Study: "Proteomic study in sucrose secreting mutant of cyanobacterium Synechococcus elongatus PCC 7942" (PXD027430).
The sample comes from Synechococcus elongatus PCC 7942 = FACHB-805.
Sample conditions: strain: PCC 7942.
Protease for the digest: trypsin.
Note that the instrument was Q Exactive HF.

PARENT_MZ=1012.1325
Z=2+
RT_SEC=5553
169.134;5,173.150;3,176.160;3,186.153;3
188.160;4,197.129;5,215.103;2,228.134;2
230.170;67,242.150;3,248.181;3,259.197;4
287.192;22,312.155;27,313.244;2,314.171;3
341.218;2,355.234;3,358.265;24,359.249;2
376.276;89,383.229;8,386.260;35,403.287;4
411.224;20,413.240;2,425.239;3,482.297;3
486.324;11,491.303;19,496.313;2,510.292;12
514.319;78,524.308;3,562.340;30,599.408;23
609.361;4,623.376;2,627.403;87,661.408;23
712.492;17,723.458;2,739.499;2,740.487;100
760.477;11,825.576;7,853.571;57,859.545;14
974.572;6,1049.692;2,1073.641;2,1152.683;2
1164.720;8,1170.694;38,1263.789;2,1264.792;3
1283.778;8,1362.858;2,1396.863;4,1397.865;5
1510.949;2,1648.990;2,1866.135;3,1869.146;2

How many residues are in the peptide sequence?
Number of residues: 15.

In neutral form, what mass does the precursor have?
A neutral mass of 2022.250 Da follows from (m/z − 1.00728) × 2.

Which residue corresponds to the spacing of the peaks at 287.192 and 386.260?
For a gap of 99.068, the match is valine (V), with residue mass 99.068.

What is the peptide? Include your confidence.
(tmt)-GVQLLLPVDVVVADK(tmt)
Est. probability: 0.99
Runners-up: none in contention

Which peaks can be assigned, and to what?
169.134	int(PV-CO)
197.129	int(PV)
215.103	int(VD)
228.134	int(VQ)
230.170	intact tag
242.150	int(QL)
259.197	a(1)+
287.192	b(1)+
312.155	int(PVD)
314.171	int(VDV)
341.218	int(VQL)
355.234	int(QLL)
358.265	a(2)+
359.249	y(1)-NH3+
376.276	y(1)+
386.260	b(2)+
411.224	int(PVDV)
413.240	int(VDVV)
425.239	int(LPVD)
486.324	a(3)+
491.303	y(2)+
496.313	b(3)-H2O+
510.292	int(PVDVV)
514.319	b(3)+
562.340	y(3)+
599.408	a(4)+
609.361	int(PVDVVV)
627.403	b(4)+
661.408	y(4)+
712.492	a(5)+
723.458	b(5)-NH3+
740.487	b(5)+
760.477	y(5)+
825.576	a(6)+
853.571	b(6)+
859.545	y(6)+
974.572	y(7)+
1049.692	b(8)+
1073.641	y(8)+
1152.683	y(9)-H2O+
1164.720	b(9)+
1170.694	y(9)+
1263.789	b(10)+
1264.792	b(10)+ 13C
1283.778	y(10)+
1362.858	b(11)+
1396.863	y(11)+
1397.865	y(11)+ 13C

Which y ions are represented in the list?
y1, y2, y3, y4, y5, y6, y7, y8, y9, y10 and y11.

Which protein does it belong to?
Phosphoglycerate kinase (pgk, Q31P73), residues 262 to 276; number of other genes with the same peptide: 1.

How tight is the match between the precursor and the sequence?
The error is +0.5 ppm relative to the theoretical m/z of 1012.1320.